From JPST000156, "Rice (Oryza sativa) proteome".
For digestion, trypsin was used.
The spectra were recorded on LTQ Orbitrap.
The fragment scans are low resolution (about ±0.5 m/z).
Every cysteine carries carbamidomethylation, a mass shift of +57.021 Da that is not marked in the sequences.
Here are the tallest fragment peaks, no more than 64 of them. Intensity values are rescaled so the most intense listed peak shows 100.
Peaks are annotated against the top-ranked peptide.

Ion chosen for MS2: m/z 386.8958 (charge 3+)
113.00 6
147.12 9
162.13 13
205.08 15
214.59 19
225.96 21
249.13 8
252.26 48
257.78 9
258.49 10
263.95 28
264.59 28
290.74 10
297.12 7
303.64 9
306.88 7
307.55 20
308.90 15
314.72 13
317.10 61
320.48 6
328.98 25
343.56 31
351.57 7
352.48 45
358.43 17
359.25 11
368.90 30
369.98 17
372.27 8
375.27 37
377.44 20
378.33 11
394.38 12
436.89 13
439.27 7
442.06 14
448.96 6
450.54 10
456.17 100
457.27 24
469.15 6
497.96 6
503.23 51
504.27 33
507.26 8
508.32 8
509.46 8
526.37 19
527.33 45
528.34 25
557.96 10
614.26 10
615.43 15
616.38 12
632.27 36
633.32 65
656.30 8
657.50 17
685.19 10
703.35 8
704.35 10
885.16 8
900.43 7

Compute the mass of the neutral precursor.
Mass (neutral) 1157.666 Da, computed as (m/z − 1.00728) × 3.

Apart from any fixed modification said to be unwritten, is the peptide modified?
Modifications to report: none.

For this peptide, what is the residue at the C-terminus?
Lysine (K).

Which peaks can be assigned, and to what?
147.12 [y1], 252.26 [y4(2+)], 317.10 [y5(2+)], 328.98 [b6(2+)], 352.48 [y6(2+)], 439.27 [b4-17], 456.17 [b4], 457.27 [b4 M+1], 497.96 [b9-18(2+)], 503.23 [y4], 527.33 [b5], 614.26 [y5-18], 632.27 [y5], 656.30 [b6], 703.35 [y6], 900.43 [y8-17]

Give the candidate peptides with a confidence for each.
{"KLTLAENELK": "firm"}